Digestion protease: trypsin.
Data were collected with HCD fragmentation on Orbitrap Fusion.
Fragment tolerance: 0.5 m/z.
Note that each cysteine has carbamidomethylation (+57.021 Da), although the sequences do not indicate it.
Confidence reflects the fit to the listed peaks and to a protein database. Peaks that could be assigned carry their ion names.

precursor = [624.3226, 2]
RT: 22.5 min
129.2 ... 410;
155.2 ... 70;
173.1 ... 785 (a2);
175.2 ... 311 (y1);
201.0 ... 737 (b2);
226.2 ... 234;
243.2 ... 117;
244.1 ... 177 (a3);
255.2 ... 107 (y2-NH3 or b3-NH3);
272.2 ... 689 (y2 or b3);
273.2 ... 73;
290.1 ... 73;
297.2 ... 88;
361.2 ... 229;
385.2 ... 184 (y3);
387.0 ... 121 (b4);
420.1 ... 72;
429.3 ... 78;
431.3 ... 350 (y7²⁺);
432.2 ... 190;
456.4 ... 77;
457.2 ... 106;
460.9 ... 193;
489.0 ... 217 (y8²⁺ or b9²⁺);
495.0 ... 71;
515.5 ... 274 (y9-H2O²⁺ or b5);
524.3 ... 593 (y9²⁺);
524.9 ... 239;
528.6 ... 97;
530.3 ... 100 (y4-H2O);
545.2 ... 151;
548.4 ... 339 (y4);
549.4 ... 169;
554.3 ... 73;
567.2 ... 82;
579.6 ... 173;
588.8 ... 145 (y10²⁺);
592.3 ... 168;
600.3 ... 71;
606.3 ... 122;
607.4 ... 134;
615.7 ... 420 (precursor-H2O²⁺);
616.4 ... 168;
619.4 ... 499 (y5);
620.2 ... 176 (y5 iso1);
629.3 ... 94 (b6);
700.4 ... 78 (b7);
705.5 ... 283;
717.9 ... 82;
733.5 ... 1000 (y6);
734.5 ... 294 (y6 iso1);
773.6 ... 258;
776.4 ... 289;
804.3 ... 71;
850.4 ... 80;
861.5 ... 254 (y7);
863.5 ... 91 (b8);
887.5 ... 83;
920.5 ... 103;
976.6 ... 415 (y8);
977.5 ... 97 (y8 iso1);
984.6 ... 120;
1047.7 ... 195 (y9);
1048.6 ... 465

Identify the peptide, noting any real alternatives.
1. AEADKNAYIPR [99%]

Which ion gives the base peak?
m/z 733.5 is identified as y6, representing the last 6 residues (NAYIPR), charge 1+.

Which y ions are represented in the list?
y1, y3, y4, y5, y6, y7, y8, y9 and y10.

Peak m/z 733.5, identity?
The ion observed at m/z 733.5 is y6. It represents the last 6 residues (NAYIPR), charge 1+.